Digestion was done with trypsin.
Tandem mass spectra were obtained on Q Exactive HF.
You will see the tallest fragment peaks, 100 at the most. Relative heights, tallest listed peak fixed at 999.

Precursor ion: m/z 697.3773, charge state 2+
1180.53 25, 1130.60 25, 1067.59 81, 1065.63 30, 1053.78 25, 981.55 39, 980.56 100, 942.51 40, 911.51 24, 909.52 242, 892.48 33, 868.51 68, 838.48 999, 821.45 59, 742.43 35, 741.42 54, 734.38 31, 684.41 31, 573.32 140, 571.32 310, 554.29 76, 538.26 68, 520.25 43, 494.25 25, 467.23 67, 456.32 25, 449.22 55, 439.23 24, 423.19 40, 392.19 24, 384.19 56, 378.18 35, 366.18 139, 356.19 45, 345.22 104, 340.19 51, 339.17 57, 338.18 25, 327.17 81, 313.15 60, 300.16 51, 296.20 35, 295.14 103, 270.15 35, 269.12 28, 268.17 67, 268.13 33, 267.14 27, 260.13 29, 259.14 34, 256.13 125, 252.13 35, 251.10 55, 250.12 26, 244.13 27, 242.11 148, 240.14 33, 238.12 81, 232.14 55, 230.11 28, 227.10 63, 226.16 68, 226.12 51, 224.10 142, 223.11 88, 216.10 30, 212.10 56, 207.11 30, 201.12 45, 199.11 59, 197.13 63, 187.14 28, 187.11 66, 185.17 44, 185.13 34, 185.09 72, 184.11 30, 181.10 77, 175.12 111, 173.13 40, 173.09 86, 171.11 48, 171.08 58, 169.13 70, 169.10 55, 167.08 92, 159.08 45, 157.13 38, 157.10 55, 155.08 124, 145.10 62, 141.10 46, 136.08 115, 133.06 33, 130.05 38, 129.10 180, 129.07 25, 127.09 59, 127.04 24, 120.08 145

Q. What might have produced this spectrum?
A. TAGPSAAPGIPEIGR, probability 99%

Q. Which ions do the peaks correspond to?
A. [(838.48, "y8"), (571.32, "y5"), (909.52, "y9"), (242.11, "internal GPS"), (224.10, "internal GPS-18"), (256.13, "internal PSA"), (155.08, "b2-18"), (175.12, "y1"), (345.22, "y3"), (980.56, "y10"), (173.09, "b2"), (327.17, "b4"), (238.12, "internal PSA-18"), (1067.59, "y11"), (554.29, "y5-17"), (538.26, "b7-18"), (268.17, "internal PGI"), (467.23, "b6-18"), (145.10, "a2"), (313.15, "internal AGPS"), (821.45, "y8-17"), (212.10, "b3-18"), (232.14, "y2"), (300.16, "internal EIG"), (340.19, "internal IPE"), (226.12, "internal AGP"), (240.14, "internal AAP"), (892.48, "y9-17"), (684.41, "y6"), (230.11, "b3")]

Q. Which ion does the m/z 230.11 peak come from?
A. The peak at m/z 230.11 is the ion b3, which here means the first 3 residues (TAG), charge 1+.

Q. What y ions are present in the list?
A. y1, y2, y3, y5, y6, y8, y9, y10 and y11.

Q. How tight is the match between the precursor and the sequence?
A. The calculated m/z comes out at 697.3753, for an error of +2.8 ppm.